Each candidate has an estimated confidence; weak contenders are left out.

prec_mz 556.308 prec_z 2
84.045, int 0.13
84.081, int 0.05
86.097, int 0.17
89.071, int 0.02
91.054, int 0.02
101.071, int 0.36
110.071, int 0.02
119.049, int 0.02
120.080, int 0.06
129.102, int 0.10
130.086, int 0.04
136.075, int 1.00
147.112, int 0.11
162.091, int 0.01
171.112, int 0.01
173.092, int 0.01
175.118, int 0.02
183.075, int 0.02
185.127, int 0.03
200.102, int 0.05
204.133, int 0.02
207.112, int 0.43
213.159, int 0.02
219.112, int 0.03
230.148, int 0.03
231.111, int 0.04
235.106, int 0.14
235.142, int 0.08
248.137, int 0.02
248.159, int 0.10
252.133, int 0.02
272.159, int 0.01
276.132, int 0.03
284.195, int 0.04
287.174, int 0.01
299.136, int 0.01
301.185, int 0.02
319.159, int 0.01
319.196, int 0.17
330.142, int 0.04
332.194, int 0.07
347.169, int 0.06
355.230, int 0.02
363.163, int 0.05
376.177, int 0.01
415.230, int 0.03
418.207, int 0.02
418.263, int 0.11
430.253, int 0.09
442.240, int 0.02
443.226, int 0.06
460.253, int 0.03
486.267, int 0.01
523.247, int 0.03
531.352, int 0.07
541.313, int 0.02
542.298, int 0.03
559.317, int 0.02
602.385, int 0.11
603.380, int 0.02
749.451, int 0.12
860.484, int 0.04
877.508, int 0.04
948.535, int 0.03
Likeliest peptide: YAQFALVATK (0.99)
PTMs: none
Chemical formula: C53H82N12O14
Theoretical neutral mass: 1110.6073 Da
Backbone bonds with an ion: 8 of 9
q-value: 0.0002
Precursor neutral mass: 1110.601 Da
Peak assignments: 147.112 y1+, 248.159 y2+, 319.196 y3+, 418.263 y4+, 531.352 y5+, 602.385 y6+, 749.451 y7+, 877.508 y8+, 235.106 b2+, 363.163 b3+, 129.102 y1-H2O+, 130.086 y1-NH3+, 230.148 y2-H2O+, 301.185 y3-H2O+, 860.484 y8-NH3+, 430.253 y8-H2O++, 207.112 a2+, 171.112 internal VA, 173.092 internal AT, 185.127 internal AL, 200.102 internal AQ, 213.159 internal LV, 219.112 internal FA, 248.137 internal QF-CO, 272.159 internal VAT, 276.132 internal QF, 284.195 internal ALV, 332.194 internal FAL, 347.169 internal AQF, 355.230 internal ALVA, 418.207 internal AQFA, 460.253 internal QFAL, 84.045 imm. Q-NH3, 84.081 imm. K-NH3, 86.097 imm. L/I, 101.071 imm. Q, 120.080 imm. F, 136.075 imm. Y

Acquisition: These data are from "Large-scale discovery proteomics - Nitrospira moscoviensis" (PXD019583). The sample material stems from Nitrospira moscoviensis. Protease: trypsin. The spectra were recorded on Q Exactive.